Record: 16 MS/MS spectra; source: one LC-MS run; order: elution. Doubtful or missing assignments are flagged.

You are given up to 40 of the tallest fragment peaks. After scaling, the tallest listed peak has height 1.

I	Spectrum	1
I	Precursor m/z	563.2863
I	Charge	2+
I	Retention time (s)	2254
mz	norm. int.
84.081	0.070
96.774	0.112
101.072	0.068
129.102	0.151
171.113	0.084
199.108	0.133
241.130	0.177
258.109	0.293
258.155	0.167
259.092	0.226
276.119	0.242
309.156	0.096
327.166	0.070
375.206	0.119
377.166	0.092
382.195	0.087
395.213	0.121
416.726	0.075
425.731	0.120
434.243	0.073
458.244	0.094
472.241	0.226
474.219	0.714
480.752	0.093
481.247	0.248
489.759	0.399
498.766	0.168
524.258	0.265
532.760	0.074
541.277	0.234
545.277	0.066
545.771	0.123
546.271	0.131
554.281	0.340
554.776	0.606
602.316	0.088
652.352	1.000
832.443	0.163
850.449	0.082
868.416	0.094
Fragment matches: {"y(2)+": 276.119, "y(3)+": 377.166, "y(4)+": 474.219, "y(5)+": 602.316, "y(7)+": 868.416, "b(2)+": 258.155, "b(3)+": 395.213, "b(4)+": 524.258, "b(5)+": 652.352, "b(6)++": 375.206, "b(7)+": 850.449, "b(7)++": 425.731, "b(8)++": 489.759, "y(2)-H2O+": 258.109, "y(2)-NH3+": 259.092, "b(2)-NH3+": 241.130, "b(7)-H2O+": 832.443, "b(7)-H2O++": 416.726, "b(8)-H2O++": 480.752, "b(8)-NH3++": 481.247, "prec-H2O++": 554.281, "prec-NH3++": 554.776, "int(PT-CO)": 171.113, "int(PT)": 199.108, "int(PTQ-H2O)": 309.156, "int(PTQ)": 327.166, "immonium K-NH3": 84.081, "immonium Q": 101.072}
Assignment: TRHEKPTQE
Estimated confidence: 99%
Formula: C46H76N16O17
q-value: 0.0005
Measured neutral mass: 1124.558 Da
Peptide ends: one end was not made by the enzyme
Residues the ladder does not order: T1-R2

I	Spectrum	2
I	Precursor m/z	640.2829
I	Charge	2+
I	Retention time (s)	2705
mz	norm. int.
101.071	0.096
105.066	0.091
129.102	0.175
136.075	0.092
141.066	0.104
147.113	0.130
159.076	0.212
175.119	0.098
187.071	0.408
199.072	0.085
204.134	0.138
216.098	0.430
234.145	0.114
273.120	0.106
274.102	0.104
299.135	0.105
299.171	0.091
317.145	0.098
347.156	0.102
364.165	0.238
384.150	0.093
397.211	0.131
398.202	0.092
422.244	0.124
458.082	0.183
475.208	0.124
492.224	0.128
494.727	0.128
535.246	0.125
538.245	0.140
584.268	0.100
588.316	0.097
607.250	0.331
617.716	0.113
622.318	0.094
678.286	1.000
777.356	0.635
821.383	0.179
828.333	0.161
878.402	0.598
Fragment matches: nothing assigned
Assignment: no reliable match
Measured neutral mass: 1278.551 Da

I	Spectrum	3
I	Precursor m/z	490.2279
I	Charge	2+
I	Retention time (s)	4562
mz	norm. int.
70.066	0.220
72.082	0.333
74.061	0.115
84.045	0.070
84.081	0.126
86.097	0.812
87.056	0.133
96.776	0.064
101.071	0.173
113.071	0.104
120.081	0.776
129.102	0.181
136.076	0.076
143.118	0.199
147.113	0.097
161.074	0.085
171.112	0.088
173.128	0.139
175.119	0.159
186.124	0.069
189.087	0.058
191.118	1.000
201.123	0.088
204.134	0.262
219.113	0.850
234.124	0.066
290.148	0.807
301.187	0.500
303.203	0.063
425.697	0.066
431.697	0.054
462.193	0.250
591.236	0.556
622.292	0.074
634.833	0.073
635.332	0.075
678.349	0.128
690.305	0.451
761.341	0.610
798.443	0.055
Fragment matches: {"y(1)+": 175.119, "y(4)+": 462.193, "y(5)+": 591.236, "y(7)+": 761.341, "b(2)+": 219.113, "b(3)+": 290.148, "b(7)+": 690.305, "a(2)+": 191.118, "int(AV-CO)": 143.118, "int(AV)": 171.112, "immonium V": 72.082, "immonium E-H2O": 84.045, "immonium F": 120.081}
Assignment: AFAVEGDS(+27.99)R
Estimated confidence: 90%
Formula: C41H62N12O16
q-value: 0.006
Measured neutral mass: 978.441 Da
Residues the ladder does not order: A1-F2, G6-D7

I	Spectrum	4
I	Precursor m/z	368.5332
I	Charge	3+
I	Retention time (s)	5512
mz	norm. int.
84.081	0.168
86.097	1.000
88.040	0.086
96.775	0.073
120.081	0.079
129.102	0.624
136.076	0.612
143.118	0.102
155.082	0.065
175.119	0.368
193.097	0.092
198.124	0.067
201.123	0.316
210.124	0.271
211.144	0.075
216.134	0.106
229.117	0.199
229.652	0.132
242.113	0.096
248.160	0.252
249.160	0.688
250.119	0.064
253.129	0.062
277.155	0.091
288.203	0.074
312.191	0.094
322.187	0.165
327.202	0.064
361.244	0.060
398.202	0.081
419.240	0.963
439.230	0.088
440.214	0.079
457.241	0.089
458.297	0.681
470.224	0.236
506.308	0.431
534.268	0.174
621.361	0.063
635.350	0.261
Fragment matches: {"y(1)+": 175.119, "y(2)+": 322.187, "y(3)+": 419.240, "y(3)++": 210.124, "y(4)+": 534.268, "b(2)+": 216.134, "b(5)+": 457.241, "b(2)-H2O+": 198.124, "b(5)-H2O+": 439.230, "b(5)-NH3+": 440.214, "b(6)-NH3++": 277.155, "int(PGS)": 242.113, "int(PGSID)": 470.224, "immonium K-NH3": 84.081, "immonium L/I": 86.097, "immonium D": 88.040, "immonium F": 120.081}
Assignment: SKPGSIDPFR
Estimated confidence: 98%
Formula: C49H78N14O15
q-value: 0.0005
Measured neutral mass: 1102.578 Da
Peptide ends: one end was not made by the enzyme
Residues the ladder does not order: S1-K2, P3-S5

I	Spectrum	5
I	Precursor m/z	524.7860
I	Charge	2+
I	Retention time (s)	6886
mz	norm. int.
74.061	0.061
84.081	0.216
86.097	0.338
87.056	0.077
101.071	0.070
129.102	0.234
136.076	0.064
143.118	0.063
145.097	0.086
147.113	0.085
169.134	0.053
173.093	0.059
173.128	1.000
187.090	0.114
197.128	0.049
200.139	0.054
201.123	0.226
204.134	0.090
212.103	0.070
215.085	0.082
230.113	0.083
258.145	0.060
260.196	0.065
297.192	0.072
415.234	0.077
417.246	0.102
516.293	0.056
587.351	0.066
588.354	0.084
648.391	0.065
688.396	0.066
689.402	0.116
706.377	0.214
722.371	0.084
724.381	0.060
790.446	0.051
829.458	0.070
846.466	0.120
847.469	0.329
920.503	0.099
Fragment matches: {"y(1)+": 147.113, "y(2)+": 260.196, "y(6)+": 706.377, "y(8)+": 920.503, "b(3)+": 230.113, "y(1)-H2O+": 129.102, "b(3)-H2O+": 212.103, "a(2)+": 101.071, "immonium T": 74.061, "immonium K-NH3": 84.081, "immonium L/I": 86.097, "immonium Y": 136.076}
Assignment: GATIPEGYLK
Estimated confidence: 85%
Formula: C48H77N11O15
Measured neutral mass: 1047.557 Da
Residues the ladder does not order: G1-A2, P5-Y8

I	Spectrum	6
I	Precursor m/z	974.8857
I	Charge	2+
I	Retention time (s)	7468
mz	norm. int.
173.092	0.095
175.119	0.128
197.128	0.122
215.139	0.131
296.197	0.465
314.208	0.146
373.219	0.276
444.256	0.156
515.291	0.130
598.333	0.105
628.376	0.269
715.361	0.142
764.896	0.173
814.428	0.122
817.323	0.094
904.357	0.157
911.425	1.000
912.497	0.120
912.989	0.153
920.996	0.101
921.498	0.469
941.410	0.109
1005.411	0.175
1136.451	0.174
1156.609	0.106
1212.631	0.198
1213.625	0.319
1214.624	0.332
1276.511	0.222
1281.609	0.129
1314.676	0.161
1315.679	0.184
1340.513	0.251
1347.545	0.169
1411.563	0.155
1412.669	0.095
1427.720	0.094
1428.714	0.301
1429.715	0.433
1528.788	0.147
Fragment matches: {"y(1)+": 175.119, "y(6)+": 817.323, "y(7)+": 904.357, "y(8)+": 1005.411, "y(9)+": 1136.451, "y(11)+": 1340.513, "y(12)+": 1411.563, "b(2)+": 173.092, "y(11)-CH4SO+": 1276.511, "y(12)-CH4SO+": 1347.545}
Assignment: TADSYAGM(+15.99)MTSSFNM(+31.99)MR
Estimated confidence: 20%
Alternative assignments: TADSYAGM(+15.99)MTSSFNMM(+31.99)R (prob. 15%)
Measured neutral mass: 1947.757 Da

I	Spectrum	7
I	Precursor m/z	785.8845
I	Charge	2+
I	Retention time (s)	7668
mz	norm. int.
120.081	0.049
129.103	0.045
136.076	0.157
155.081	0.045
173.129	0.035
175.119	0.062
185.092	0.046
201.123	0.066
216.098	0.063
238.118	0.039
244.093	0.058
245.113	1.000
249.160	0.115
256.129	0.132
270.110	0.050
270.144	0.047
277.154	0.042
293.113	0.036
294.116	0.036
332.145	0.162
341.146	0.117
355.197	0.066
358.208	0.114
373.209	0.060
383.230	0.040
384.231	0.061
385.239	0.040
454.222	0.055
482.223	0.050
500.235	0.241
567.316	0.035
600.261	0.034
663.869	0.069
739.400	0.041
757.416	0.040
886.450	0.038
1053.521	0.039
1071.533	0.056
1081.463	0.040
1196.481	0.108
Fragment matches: {"y(2)+": 245.113, "y(3)+": 332.145, "y(5)+": 500.235, "b(4)+": 373.209, "b(8)+": 757.416, "b(9)+": 886.450, "b(11)+": 1071.533, "y(5)-H2O+": 482.223, "b(2)-H2O+": 155.081, "b(3)-H2O+": 256.129, "b(4)-H2O+": 355.197, "b(8)-H2O+": 739.400, "b(11)-H2O+": 1053.521, "int(TV-CO)": 173.129, "int(SP)": 185.092, "int(TV)": 201.123}
Assignment: ATTVVDGLEGQPASPE
Estimated confidence: 90%
Formula: C66H107N17O27
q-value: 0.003
Measured neutral mass: 1569.754 Da
Peptide ends: one end was not made by the enzyme
Residues the ladder does not order: A1-V4, V5-L8, G10-Q11, P12-A13, P15-E16

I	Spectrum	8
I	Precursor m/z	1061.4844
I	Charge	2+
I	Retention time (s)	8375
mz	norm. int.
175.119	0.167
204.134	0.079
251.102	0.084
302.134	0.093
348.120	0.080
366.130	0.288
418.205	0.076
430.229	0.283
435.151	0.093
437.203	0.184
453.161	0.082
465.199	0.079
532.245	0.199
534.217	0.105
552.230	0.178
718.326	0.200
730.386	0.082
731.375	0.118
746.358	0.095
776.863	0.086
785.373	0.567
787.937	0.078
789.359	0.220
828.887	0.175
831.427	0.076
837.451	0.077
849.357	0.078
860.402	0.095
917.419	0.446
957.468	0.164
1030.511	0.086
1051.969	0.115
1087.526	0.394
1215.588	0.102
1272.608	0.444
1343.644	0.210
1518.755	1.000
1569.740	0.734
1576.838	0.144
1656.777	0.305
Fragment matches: {"y(1)+": 175.119, "y(3)+": 418.205, "y(4)+": 532.245, "y(5)+": 718.326, "y(6)+": 789.359, "y(7)+": 860.402, "y(8)+": 917.419, "y(9)+": 1030.511, "y(10)+": 1087.526, "y(11)+": 1215.588, "y(12)+": 1272.608, "y(13)+": 1343.644, "y(15)+": 1569.740, "y(15)++": 785.373, "y(16)+": 1656.777, "y(16)++": 828.887, "b(2)+": 251.102, "b(3)+": 366.130, "b(4)+": 465.199, "b(5)+": 552.230, "b(8)+": 849.357, "y(15)-NH3++": 776.863, "b(3)-H2O+": 348.120, "b(5)-H2O+": 534.217, "a(4)+": 437.203, "prec-H2O++": 1051.969, "int(SDV)": 302.134}
Assignment: YSDVSPEAGQGLGAAWNQDR picked at isotope +1
Estimated confidence: 99%
Formula: C90H133N27O33
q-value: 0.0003
Measured neutral mass: 2120.954 Da (M+1 peak)
Residues the ladder does not order: Y1-S2, P6-E7, Q18-D19

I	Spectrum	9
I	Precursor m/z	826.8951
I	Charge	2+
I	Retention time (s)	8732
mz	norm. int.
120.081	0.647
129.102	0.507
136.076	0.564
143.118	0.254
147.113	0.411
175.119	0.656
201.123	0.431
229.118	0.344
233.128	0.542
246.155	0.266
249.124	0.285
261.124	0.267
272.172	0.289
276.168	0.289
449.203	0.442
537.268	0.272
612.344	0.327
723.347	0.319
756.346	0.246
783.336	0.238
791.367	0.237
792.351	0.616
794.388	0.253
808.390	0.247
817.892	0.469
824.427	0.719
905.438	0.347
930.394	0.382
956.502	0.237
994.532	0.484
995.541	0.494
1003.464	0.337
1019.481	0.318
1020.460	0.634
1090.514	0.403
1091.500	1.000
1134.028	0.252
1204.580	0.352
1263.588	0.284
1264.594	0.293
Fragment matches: {"y(1)+": 175.119, "y(2)+": 276.168, "y(7)+": 792.351, "y(8)+": 905.438, "y(9)+": 1020.460, "y(10)+": 1091.500, "y(11)+": 1204.580, "b(2)+": 249.124, "b(4)+": 449.203, "prec-H2O++": 817.892, "immonium F": 120.081}
Assignment: FTEALADITNDAN(+0.98)TR
Estimated confidence: 60%
Alternative assignments: FTEALADITN(+0.98)DANTR (prob. 35%)
Measured neutral mass: 1651.776 Da

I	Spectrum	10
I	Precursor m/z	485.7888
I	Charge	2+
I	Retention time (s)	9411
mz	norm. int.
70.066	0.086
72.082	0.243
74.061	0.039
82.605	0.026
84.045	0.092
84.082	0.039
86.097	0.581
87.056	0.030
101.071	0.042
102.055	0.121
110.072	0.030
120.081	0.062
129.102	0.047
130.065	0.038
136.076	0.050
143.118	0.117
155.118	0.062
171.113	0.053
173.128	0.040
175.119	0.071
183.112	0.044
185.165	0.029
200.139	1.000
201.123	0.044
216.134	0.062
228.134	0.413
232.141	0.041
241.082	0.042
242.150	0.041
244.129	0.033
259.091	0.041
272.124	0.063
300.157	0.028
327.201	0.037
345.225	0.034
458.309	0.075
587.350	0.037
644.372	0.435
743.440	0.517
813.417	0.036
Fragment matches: {"y(1)+": 175.119, "y(2)+": 232.141, "y(3)+": 345.225, "y(4)+": 458.309, "y(5)+": 587.350, "y(6)+": 644.372, "y(7)+": 743.440, "b(2)+": 228.134, "b(3)+": 327.201, "a(1)+": 87.056, "a(2)+": 200.139, "int(LG-CO)": 143.118, "int(LG)": 171.113, "int(GEI)": 300.157, "immonium V": 72.082, "immonium E-H2O": 84.045, "immonium L/I": 86.097, "immonium E": 102.055}
Assignment: (+57.02)-GLVGEILGR
Estimated confidence: 65%
Measured neutral mass: 969.563 Da

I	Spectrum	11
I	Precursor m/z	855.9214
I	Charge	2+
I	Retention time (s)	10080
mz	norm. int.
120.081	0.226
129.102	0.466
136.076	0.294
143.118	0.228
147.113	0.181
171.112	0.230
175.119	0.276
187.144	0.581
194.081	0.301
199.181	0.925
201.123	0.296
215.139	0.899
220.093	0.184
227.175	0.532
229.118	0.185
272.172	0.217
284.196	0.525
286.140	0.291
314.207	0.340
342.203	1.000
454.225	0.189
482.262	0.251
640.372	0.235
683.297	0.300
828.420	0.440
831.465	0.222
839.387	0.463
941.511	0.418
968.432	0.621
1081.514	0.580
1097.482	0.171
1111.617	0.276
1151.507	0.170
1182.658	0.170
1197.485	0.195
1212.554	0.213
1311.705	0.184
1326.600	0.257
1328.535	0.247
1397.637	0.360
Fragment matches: {"y(1)+": 147.113, "y(4)+": 454.225, "y(6)+": 683.297, "y(8)+": 839.387, "y(9)+": 968.432, "y(10)+": 1081.514, "y(11)+": 1212.554, "y(12)+": 1326.600, "y(13)+": 1397.637, "b(2)+": 215.139, "b(3)+": 314.207, "y(1)-H2O+": 129.102, "b(5)-NH3+": 482.262, "a(2)+": 187.144, "int(LVA)": 284.196, "int(EGV)": 286.140, "immonium Y": 136.076}
Assignment: TLVANMIEGVNN(+0.98)GYSK
Estimated confidence: 90%
Alternative assignments: TLVANMIEGVN(+0.98)NGYSK (prob. 10%)
Formula: C73H119N19O26S
Measured neutral mass: 1709.828 Da
Residues the ladder does not order: T1-L2, G9-V10, N11-N12, G13-S15

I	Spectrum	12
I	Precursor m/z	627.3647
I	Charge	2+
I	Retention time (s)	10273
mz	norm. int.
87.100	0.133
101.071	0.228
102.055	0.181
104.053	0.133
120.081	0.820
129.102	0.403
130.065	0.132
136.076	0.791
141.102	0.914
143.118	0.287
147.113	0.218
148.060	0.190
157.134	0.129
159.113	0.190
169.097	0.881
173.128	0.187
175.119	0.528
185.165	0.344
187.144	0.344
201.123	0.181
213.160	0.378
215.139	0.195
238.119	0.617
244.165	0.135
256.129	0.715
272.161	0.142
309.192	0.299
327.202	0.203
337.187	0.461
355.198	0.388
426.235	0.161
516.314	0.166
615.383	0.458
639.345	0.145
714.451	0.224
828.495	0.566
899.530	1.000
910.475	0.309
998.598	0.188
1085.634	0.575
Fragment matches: {"y(1)+": 175.119, "y(4)+": 516.314, "y(5)+": 615.383, "y(6)+": 714.451, "y(7)+": 828.495, "y(8)+": 899.530, "y(9)+": 998.598, "y(10)+": 1085.634, "b(2)+": 169.097, "b(3)+": 256.129, "b(4)+": 355.198, "b(5)+": 426.235, "b(7)+": 639.345, "b(3)-H2O+": 238.119, "b(4)-H2O+": 337.187, "a(2)+": 141.102, "a(4)+": 327.202, "int(VL-CO)": 185.165, "int(VL)": 213.160, "immonium E": 102.055}
Assignment: (+26.02)-AASVANVVEVLR
Estimated confidence: 90%
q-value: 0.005
Measured neutral mass: 1252.715 Da
Residues the ladder does not order: A1-A2, E9-L11

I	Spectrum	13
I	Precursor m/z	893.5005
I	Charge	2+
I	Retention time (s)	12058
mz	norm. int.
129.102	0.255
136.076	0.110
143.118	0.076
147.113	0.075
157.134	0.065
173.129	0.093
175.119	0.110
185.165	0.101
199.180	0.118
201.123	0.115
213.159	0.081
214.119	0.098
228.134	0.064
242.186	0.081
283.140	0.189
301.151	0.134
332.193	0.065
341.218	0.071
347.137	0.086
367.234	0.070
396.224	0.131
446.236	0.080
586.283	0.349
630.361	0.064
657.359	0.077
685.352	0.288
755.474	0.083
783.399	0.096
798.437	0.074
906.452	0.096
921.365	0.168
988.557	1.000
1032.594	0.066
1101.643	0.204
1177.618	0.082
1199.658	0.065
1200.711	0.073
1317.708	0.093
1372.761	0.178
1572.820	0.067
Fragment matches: {"y(1)+": 175.119, "y(9)+": 988.557, "y(10)+": 1101.643, "y(11)+": 1200.711, "y(13)+": 1372.761, "b(2)+": 214.119, "b(3)+": 301.151, "b(6)+": 586.283, "b(7)+": 685.352, "b(8)+": 798.437, "b(3)-H2O+": 283.140, "b(4)-H2O+": 396.224, "a(1)+": 129.102, "a(7)+": 657.359, "int(SI-CO)": 173.129, "int(VI-CO)": 185.165, "int(SI)": 201.123, "int(VI)": 213.159, "int(VQ)": 228.134, "int(VIPG)": 367.234}
Assignment: (+57.02)-VGSIGDVIPGVQTFALR
Estimated confidence: 40%
Measured neutral mass: 1784.986 Da

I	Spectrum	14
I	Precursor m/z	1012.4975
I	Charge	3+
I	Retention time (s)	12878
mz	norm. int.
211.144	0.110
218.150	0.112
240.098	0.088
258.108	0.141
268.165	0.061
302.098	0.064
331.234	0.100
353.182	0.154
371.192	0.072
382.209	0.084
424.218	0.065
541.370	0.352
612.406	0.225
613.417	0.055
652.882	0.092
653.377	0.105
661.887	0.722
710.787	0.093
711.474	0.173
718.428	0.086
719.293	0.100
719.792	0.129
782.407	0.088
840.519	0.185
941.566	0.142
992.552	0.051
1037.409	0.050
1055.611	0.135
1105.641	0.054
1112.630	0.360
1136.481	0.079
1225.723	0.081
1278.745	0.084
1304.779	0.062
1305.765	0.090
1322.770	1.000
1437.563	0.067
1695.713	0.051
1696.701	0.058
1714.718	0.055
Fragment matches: {"y(2)+": 218.150, "y(3)+": 331.234, "y(5)+": 541.370, "y(6)+": 612.406, "y(7)+": 711.474, "y(8)+": 840.519, "y(9)+": 941.566, "y(10)+": 1055.611, "y(11)+": 1112.630, "y(12)+": 1225.723, "y(13)+": 1322.770, "y(13)++": 661.887, "y(14)++": 718.428, "b(2)+": 258.108, "b(3)+": 371.192, "b(10)+": 1037.409, "b(11)+": 1136.481, "b(14)+": 1437.563, "y(13)-H2O++": 652.882, "y(13)-NH3++": 653.377, "b(2)-H2O+": 240.098, "b(3)-H2O+": 353.182, "b(4)-H2O+": 424.218, "b(16)-H2O+": 1695.713, "b(16)-NH3+": 1696.701, "int(LP)": 211.144, "int(PLG)": 268.165, "int(GED)": 302.098, "int(PLGN)": 382.209}
Assignment: EQLASLGGEVVGEDYLPLGNTEVAPIIAK with an iron(III) ion in place of three protons (+52.911 Da) (unlocalised)
Estimated confidence: 90%
Measured neutral mass: 3034.471 Da

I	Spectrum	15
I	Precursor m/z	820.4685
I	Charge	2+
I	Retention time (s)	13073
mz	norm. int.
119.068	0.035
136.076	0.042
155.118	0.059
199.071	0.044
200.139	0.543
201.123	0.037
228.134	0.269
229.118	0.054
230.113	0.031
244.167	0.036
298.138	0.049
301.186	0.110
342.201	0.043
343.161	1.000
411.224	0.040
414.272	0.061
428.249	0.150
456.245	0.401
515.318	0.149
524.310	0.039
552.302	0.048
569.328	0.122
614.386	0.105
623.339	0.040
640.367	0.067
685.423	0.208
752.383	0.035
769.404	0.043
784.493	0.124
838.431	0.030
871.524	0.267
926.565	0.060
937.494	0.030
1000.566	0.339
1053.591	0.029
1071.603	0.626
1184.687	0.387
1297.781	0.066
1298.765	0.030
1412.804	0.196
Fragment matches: {"y(2)+": 244.167, "y(3)+": 301.186, "y(4)+": 414.272, "y(5)+": 515.318, "y(6)+": 614.386, "y(7)+": 685.423, "y(8)+": 784.493, "y(9)+": 871.524, "y(10)+": 1000.566, "y(11)+": 1071.603, "y(12)+": 1184.687, "y(13)+": 1297.781, "y(14)+": 1412.804, "b(2)+": 228.134, "b(3)+": 343.161, "b(4)+": 456.245, "b(5)+": 569.328, "b(6)+": 640.367, "b(7)+": 769.404, "y(11)-H2O+": 1053.591, "b(8)-H2O+": 838.431, "b(9)-H2O+": 937.494, "a(2)+": 200.139, "a(4)+": 428.249, "int(VT)": 201.123, "int(ID)": 229.118, "int(IDI)": 342.201}
Assignment: (+57.02)-GIDILAESVAVTLGPK
Estimated confidence: 55%
Measured neutral mass: 1638.922 Da

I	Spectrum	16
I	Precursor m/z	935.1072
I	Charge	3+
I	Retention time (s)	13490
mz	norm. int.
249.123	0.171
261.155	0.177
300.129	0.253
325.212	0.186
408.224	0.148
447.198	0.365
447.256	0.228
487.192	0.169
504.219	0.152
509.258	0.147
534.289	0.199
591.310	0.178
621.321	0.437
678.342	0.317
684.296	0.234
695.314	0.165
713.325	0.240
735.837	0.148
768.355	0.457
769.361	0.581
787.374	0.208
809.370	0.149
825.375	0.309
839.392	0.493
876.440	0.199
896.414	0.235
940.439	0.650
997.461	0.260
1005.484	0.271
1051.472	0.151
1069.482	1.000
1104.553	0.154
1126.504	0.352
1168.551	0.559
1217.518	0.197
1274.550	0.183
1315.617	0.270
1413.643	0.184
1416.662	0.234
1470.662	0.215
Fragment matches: {"y(5)+": 447.256, "y(6)+": 534.289, "y(7)+": 621.321, "y(8)+": 768.355, "y(9)+": 839.392, "y(10)+": 940.439, "y(11)+": 1069.482, "y(12)+": 1168.551, "y(13)+": 1315.617, "y(14)+": 1416.662, "b(3)+": 300.129, "b(4)+": 447.198, "b(5)+": 504.219, "b(8)+": 787.374, "b(11)+": 1217.518, "b(12)+": 1274.550, "y(10)-CH4SO+": 876.440, "y(11)-CH4SO+": 1005.484, "y(11)-H2O+": 1051.472, "y(12)-CH4SO+": 1104.553, "b(5)-NH3+": 487.192, "b(8)-H2O+": 769.361, "b(14)-H2O+": 1470.662, "int(TF)": 249.123}
Assignment: (+57.02)-AGNFGPSVWDEGLTFVETAM(+15.99)SSGGSVK
Estimated confidence: 35%
Measured neutral mass: 2802.300 Da

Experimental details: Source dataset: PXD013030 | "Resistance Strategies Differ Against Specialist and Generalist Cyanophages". Experimental condition: organism: Synechococcus; treatment: cyanophage infection. Proteins were proteolysed with trypsin. The mass spectrometer used was Q Exactive, with HCD as the fragmentation method.